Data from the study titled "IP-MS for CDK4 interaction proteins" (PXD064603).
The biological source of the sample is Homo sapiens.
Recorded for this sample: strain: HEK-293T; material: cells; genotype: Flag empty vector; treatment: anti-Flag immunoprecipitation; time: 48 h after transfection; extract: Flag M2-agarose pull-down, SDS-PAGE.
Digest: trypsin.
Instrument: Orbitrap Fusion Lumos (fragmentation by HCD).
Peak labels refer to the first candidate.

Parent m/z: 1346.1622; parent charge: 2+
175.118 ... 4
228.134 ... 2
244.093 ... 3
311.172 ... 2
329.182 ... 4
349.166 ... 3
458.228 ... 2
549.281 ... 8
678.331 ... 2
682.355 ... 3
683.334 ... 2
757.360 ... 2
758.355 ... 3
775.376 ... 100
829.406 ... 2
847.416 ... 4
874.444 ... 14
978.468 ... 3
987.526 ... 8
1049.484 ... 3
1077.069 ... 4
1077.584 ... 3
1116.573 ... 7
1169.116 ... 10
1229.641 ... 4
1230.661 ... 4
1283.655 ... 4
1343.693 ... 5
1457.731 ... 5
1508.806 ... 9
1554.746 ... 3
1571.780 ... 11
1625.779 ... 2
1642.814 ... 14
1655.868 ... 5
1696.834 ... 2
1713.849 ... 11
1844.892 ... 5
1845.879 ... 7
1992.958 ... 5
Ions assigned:
m/z 175.12: y1 +R
m/z 349.17: y2 +C(+71.04)
m/z 549.28: y4 +SL
m/z 678.33: y5 +E
m/z 775.38: y6 +P
m/z 874.44: y7 +V
m/z 987.53: y8 +L
m/z 1116.57: y9 +E
m/z 1229.64: y10 +L
m/z 1343.69: y11 +N
m/z 1457.73: y12 +N
m/z 1571.78: y13 +N
m/z 1642.81: y14 +A
m/z 1713.85: y15 +A
m/z 1844.89: y16 +M
m/z 329.18: b3 +LTN
m/z 847.42: b7
m/z 978.47: b8 +M
m/z 1049.48: b9 +A
m/z 757.36: y6-H2O
m/z 758.36: y6-NH3
m/z 1554.75: y13-NH3
m/z 1625.78: y14-NH3
m/z 1696.83: y15-NH3
m/z 311.17: b3-H2O
m/z 829.41: b7-H2O
m/z 228.13: int NL
Best hit: LTNLEEFMAANNNLELVPESLC(+71.04)R
Posterior probability: 90%
Could also be: none
Explained intensity: 80%; Source protein: Protein flightless-1 homolog (FLII, Q13045); Organism: Homo sapiens; Neutral mass: 2690.310 Da